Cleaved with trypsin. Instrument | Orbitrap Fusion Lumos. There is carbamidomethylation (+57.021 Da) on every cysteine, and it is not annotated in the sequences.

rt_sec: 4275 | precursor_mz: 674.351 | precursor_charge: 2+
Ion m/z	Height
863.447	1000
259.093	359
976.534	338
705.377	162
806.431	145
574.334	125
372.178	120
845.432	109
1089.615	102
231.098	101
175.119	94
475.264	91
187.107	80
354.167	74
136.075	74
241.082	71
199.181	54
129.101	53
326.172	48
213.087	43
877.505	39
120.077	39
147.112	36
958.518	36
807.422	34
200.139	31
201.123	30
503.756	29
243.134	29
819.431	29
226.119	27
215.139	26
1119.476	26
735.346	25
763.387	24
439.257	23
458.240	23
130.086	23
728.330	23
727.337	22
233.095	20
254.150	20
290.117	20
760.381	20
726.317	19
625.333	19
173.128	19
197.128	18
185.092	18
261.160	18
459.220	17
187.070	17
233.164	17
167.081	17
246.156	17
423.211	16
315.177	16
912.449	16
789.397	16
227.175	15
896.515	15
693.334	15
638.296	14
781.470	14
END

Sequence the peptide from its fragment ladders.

Neutral precursor mass: 1346.687 Da, from m/z 674.351 at charge 2+.

From a start of water plus a proton (19.018), the y ions read from the C-terminal end:
y1 175.119: +156.101 = R
y2 246.156: +71.037 = A
y4 475.264: +229.108 = a gap that could be Q + T
y5 574.334: +99.070 = V
y6 705.377: +131.043 = M
y7 806.431: +101.054 = T
y8 863.447: +57.016 = G
y9 976.534: +113.087 = L/I
y10 1089.615: +113.081 = L/I
Spacing between the final y ion and MH+: 258.08 = possibly E + E

b series, read from the N-terminus, beginning at a proton (1.007):
b2 259.093: +258.086 = possibly E + E
b3 372.178: +113.085 = L/I

Sequence with mass gaps: <258.086>LLGTMV<229.108>AR. Read L as L or I.

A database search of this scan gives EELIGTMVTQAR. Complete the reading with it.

258.086 Da is EE, whose residues add up to 258.085.
229.108 Da is TQ, whose residues add up to 229.106.
Its calculated mass is 1346.686 Da, and the precursor gives 1346.687.

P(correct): 0.99
Peak assignments: y1 = 175.12 | y2 = 246.16 | y4 = 475.26 | y5 = 574.33 | y6 = 705.38 | y7 = 806.43 | y8 = 863.45 | y9 = 976.53 | y10 = 1089.62 | b2 = 259.09 | b3 = 372.18 | y4-NH3 = 458.24 | y7-NH3 = 789.40 | y8-H2O = 845.43 | y9-H2O = 958.52 | b2-H2O = 241.08 | b3-H2O = 354.17 | a2 = 231.10 | int(VT-CO) = 173.13 | int(LI-CO) = 199.18 | int(VT) = 201.12 | int(EL-CO) = 215.14 | int(LI) = 227.18 | int(TM) = 233.10 | int(EL) = 243.13 | int(GTM) = 290.12